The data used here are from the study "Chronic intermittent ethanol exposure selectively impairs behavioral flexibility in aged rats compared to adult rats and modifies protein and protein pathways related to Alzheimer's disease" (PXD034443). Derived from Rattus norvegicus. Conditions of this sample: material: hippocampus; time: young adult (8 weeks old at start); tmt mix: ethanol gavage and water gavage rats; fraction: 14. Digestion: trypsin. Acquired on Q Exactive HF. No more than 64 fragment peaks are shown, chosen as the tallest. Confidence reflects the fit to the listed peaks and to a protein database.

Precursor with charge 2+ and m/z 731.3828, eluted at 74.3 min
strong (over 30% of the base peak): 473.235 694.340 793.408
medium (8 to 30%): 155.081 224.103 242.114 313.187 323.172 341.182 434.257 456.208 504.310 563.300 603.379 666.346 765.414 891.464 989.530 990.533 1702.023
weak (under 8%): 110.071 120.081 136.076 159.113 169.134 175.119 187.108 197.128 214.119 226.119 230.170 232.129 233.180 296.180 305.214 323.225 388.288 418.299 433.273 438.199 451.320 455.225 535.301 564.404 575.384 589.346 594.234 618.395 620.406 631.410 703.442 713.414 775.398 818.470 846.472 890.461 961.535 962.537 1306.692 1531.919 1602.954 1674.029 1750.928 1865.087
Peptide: (tmtpro)-EEMVPVPGSVN
ID confidence: very strong
PTMs: a TMTpro tag on the N-terminus | Formula: C57[13C]7H105N13[15N]2O21S | Precursor mass error: +0.3 ppm | Explained intensity: 67% | Protein's organism: Rattus norvegicus | Specificity: one end was not made by the enzyme | Order not fixed by the main ion series: P7-S9, V10-N11
Peaks accounted for:
- 155.081: internal PG
- 159.113: internal SV-28
- 169.134: internal VP-28
- 187.108: internal SV
- 197.128: internal VP
- 214.119: y2-18
- 224.103: internal PGS-18
- 232.129: y2
- 242.114: internal PGS
- 305.214: cleaved tag
- 341.182: internal VPGS
- 434.257: b1
- 455.225: y5-18
- 456.208: y5-17
- 473.235: y5
- 535.301: a2
- 563.300: b2
- 666.346: a3
- 694.340: b3
- 765.414: a4
- 775.398: b4-18
- 793.408: b4
- 890.461: b5
- 961.535: a6
- 989.530: b6